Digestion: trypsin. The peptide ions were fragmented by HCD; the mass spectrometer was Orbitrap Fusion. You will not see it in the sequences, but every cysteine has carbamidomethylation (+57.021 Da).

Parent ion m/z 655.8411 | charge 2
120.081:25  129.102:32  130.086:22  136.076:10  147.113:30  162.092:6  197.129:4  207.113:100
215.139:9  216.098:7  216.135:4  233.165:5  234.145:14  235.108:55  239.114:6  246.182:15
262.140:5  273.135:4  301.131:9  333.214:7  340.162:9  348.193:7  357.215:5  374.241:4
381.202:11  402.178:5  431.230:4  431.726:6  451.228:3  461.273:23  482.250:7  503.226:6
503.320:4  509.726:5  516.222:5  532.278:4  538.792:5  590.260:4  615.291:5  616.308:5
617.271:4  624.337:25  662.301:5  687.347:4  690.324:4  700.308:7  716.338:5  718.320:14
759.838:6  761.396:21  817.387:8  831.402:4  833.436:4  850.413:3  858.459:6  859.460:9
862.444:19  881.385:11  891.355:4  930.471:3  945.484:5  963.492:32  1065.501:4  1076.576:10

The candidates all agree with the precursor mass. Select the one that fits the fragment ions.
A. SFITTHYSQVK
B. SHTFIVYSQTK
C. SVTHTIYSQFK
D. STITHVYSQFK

A, peptide SFITTHYSQVK.

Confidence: high
Peak labels:
120.081  imm F
129.102  y1-H2O
130.086  y1-NH3
136.076  imm Y
147.113  y1
197.129  internal IT-H2O
207.113  a2
215.139  internal IT
216.098  internal SQ
235.108  b2
239.114  internal TH
246.182  y2
273.135  internal HY-CO
301.131  internal HY
340.162  internal TTH
348.193  b3
357.215  y3-NH3
374.241  y3
381.202  y6++
402.178  internal THY
431.230  b4-H2O
431.726  y7++
461.273  y4
482.250  y8++
503.226  internal TTHY
516.222  internal HYSQ
532.278  b5-H2O
538.792  y9++
624.337  y5
687.347  b6
761.396  y6
850.413  b7
862.444  y7
945.484  y8-H2O
963.492  y8
1065.501  b9
1076.576  y9